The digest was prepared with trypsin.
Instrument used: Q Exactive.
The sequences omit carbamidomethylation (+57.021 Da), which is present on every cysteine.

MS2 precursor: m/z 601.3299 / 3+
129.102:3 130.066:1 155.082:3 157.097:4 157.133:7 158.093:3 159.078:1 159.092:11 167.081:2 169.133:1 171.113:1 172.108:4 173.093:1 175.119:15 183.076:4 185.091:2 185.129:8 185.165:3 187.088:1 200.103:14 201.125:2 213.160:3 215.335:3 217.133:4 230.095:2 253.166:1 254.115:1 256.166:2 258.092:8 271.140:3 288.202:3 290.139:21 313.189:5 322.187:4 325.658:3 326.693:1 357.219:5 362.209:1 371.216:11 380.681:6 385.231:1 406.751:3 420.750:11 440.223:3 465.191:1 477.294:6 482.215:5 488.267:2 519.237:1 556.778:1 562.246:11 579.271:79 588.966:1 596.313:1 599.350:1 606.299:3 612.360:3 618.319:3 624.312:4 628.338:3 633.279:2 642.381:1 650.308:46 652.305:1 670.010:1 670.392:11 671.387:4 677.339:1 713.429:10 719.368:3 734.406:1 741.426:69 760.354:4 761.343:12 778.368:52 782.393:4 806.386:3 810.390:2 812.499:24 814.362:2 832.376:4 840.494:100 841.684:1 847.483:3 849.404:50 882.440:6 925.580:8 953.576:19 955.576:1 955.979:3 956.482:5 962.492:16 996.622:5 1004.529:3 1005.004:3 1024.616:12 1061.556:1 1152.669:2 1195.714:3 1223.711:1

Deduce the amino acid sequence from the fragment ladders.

The precursor has m/z 601.3299 and charge 3+, which gives a neutral mass of 1800.968 Da.

The y-ion series, read from the C-terminus, with a start of 19.018 (water plus a proton):
y1 175.119: +156.101 = R
y2 322.187: +147.068 = F
y3 482.215: +160.028 = C(+57.02)
y4 579.271: +97.056 = P
y5 650.308: +71.037 = A
y6 778.368: +128.060 = Q
y7 849.404: +71.036 = A
y8 962.492: +113.088 = L/I
y9 1061.556: +99.064 = V
Delta (MH+ - last y): 740.42 = a gap that this step does not resolve

b ions read from the N-terminal end; the starting point is a proton (1.007):
b(n) 599.350: +598.343 = a gap that this step does not resolve
b(n) 670.392: +71.042 = A
b(n) 741.426: +71.034 = A
b(n) 840.494: +99.068 = V
b(n) 953.576: +113.082 = L/I
b(n) 1024.616: +71.040 = A
b(n) 1152.669: +128.053 = Q
b(n) 1223.711: +71.042 = A

Sequence with mass gaps: <598.343>AAVLAQAPCFR. Leu and Ile weigh the same, so both are written L.

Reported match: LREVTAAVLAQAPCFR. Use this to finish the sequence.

598.343 Da is LREVT, whose residues add up to 598.344.
The whole peptide comes to 1800.967 Da, against 1800.968 measured.

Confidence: 99%
Matched peaks: 155.082 (internal TA-H2O), 157.133 (internal LA-CO), 158.093 (y1-NH3), 171.113 (internal AV), 172.108 (internal AQ-CO), 173.093 (internal TA), 175.119 (y1), 185.129 (internal LA), 185.165 (internal VL-CO), 200.103 (internal AQ), 201.125 (internal VT), 213.160 (internal VL), 230.095 (internal PC-CO), 253.166 (b2-NH3), 258.092 (internal PC), 271.140 (internal AQA), 290.139 (y4^2), 313.189 (internal LAQ), 322.187 (y2), 325.658 (y5^2), 326.693 (b6-H2O^2), 362.209 (b7-H2O^2), 371.216 (b7^2), 420.750 (b8^2), 465.191 (y3-NH3), 477.294 (b9^2), 482.215 (y3), 562.246 (y4-NH3), 579.271 (y4), 599.350 (b5), 612.360 (b12^2), 633.279 (y5-NH3), 650.308 (y5), 670.392 (b6), 713.429 (a7), 741.426 (b7), 761.343 (y6-NH3), 778.368 (y6), 812.499 (a8), 832.376 (y7-NH3), 840.494 (b8), 849.404 (y7), 925.580 (a9), 953.576 (b9), 962.492 (y8), 996.622 (a10), 1024.616 (b10), 1061.556 (y9), 1152.669 (b11), 1195.714 (a12), 1223.711 (b12)